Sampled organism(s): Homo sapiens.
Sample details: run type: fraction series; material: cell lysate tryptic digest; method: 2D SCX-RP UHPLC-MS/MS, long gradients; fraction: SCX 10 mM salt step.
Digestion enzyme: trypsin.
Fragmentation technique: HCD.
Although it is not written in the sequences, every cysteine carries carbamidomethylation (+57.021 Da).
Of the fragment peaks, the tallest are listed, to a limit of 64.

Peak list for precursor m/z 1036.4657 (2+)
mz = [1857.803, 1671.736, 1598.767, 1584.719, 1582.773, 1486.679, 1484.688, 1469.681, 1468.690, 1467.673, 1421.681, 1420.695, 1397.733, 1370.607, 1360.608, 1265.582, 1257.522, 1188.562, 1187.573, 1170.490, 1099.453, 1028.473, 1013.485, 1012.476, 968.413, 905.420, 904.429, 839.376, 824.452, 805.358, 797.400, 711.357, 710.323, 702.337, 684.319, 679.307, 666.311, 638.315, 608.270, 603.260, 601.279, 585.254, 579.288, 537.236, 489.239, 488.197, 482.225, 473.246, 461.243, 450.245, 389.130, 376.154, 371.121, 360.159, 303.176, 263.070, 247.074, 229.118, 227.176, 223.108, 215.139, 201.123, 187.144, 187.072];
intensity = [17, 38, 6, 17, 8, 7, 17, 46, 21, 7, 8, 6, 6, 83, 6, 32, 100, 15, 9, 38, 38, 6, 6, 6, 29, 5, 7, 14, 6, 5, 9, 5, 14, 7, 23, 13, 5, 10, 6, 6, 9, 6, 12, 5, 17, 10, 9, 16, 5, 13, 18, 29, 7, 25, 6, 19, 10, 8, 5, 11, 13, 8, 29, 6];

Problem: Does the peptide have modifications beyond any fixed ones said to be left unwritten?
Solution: Yes, this peptide has deamidation on N3.

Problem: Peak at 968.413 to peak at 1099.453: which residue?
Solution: The distance between the peaks is 131.040, which fits the residue mass of methionine (M), 131.040.

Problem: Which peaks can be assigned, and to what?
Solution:
187.072: int. N[+0.9840]A
187.144: a2
201.123: int. LS
215.139: b2
229.118: int. LN[+0.9840]
303.176: y2
389.130: int. N[+0.9840]ASD
450.245: y3
579.288: y4
585.254: b6-H2O
603.260: b6
684.319: b7-H2O
702.337: b7
710.323: y5
797.400: b8-H2O
839.376: y6
968.413: y7
1099.453: y8
1170.490: y9
1257.522: y10
1370.607: y11
1469.681: y12
1671.736: y14
1857.803: y16

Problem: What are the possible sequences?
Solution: TLN[+0.9840]ASDVLSAMEEMEFQR (confidence 99%)

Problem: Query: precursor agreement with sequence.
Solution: Error -3.4 ppm vs. calculated m/z 1036.4692.

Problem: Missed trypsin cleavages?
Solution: There are none.